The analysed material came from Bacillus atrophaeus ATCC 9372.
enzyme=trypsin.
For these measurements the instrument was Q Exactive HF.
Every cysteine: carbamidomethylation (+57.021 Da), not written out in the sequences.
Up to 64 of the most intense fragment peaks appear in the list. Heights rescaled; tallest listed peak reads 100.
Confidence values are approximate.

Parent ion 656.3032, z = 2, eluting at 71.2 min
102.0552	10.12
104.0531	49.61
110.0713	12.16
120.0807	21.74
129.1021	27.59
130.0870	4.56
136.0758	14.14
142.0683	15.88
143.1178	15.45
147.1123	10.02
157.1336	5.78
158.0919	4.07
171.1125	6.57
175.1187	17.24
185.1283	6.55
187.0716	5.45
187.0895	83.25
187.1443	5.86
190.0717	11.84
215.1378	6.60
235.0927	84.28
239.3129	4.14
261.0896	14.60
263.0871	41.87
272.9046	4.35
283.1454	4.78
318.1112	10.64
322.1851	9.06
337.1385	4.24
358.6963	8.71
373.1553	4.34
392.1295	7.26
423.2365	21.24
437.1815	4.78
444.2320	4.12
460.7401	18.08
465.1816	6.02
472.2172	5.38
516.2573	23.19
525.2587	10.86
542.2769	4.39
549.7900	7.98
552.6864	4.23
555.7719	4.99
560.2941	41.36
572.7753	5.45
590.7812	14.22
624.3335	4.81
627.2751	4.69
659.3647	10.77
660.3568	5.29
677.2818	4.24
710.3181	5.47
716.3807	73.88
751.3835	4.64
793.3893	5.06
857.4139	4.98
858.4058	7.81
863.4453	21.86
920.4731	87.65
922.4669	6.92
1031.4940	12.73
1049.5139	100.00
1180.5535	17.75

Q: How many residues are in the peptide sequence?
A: The peptide has 11 residues.

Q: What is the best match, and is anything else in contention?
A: MMEGFGVHTFR
Probability correct: 99%
Runners-up: none found

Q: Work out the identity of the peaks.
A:
175.1187,y1
322.1851,y2
423.2365,y3
560.2941,y4
659.3647,y5
716.3807,y6
358.6963,y6++
863.4453,y7
920.4731,y8
460.7401,y8++
1049.5139,y9
525.2587,y9++
1180.5535,y10
590.7812,y10++
263.0871,b2
392.1295,b3
158.0919,y1-NH3
542.2769,y4-H2O
1031.4940,y9-H2O
516.2573,y9-H2O++
235.0927,a2
187.0716,internal EG
261.0896,internal ME
318.1112,internal MEG
465.1816,internal MEGF
102.0552,Imm-E
104.0531,Imm-M
110.0713,Imm-H
120.0807,Imm-F

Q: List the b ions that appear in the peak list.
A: b2 and b3.

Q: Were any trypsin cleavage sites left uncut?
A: None.

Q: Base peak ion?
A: It is y9 at m/z 1049.5139: the last 9 residues (EGFGVHTFR), charge 1+.